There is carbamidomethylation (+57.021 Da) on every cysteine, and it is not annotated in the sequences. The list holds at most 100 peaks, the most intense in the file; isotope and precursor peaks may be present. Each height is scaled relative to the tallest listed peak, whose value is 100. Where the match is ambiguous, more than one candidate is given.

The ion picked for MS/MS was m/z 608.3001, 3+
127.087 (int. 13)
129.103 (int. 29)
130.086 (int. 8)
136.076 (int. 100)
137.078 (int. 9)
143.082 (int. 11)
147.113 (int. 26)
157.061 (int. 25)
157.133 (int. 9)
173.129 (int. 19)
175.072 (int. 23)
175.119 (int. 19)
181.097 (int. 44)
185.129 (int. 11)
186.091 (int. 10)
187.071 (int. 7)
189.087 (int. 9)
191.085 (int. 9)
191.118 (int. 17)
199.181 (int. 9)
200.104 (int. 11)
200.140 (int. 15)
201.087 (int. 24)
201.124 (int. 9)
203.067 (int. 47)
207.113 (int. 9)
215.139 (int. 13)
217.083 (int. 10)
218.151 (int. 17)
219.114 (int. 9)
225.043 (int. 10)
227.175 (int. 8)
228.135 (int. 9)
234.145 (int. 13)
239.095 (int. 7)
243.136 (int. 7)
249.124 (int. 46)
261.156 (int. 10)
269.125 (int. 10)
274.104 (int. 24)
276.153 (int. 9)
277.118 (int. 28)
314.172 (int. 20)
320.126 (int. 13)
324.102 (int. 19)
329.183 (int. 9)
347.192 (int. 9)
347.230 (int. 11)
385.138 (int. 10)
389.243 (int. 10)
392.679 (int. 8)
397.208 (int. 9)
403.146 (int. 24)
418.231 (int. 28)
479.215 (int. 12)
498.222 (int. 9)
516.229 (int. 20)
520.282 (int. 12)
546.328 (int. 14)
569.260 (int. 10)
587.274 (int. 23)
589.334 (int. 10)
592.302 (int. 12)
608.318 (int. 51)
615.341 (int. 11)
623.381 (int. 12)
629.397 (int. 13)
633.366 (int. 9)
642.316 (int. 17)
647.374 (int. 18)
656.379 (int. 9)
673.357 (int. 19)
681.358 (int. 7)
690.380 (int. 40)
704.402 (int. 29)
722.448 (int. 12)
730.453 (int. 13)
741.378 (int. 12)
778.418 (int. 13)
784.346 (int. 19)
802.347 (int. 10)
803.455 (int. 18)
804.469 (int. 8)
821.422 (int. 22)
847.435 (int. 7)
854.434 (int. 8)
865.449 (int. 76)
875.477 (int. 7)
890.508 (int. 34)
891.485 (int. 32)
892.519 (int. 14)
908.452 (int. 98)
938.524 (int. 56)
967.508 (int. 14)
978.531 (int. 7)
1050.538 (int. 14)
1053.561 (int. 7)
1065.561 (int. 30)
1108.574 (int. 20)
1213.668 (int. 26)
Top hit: SDAELAQSISMTK[Carbamyl]AEAK, probability 90%
PTMs: carbamylation on K13
Chemical formula: C74H127N21O30S
Explained intensity: 32%
Backbone bonds with an ion: 14 of 16
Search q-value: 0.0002
Order taken from the database: S1-D2, S8-I9
Ions assigned: {"129.103": "y1-H2O", "130.086": "y1-NH3", "147.113": "y1", "175.072": "a2", "200.140": "y2-H2O", "201.124": "y2-NH3", "203.067": "b2", "218.151": "y2", "274.104": "b3", "314.172": "AEL internal", "320.126": "SMT internal", "329.183": "y3-H2O", "347.192": "y3", "385.138": "b4-H2O", "403.146": "b4", "418.231": "y4", "498.222": "b5-H2O", "516.229": "b5", "569.260": "b6-H2O", "587.274": "b6", "589.334": "y5", "673.357": "y6-NH3", "690.380": "y6", "784.346": "b8-H2O", "821.422": "y7", "908.452": "y8", "1108.574": "y10"}

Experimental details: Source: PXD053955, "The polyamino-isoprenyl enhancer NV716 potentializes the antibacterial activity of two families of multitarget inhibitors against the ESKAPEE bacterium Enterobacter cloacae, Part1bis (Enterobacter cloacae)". Sample: Enterobacter cloacae. The sample: strain: ATCC 23355; material: cell lysate; extract: streptavidin enrichment of click-labelled proteins. Proteolytic enzyme: trypsin. Run on Q Exactive Plus. Fragment m/z values are singly charged equivalents where a charge could be assigned, and as recorded otherwise.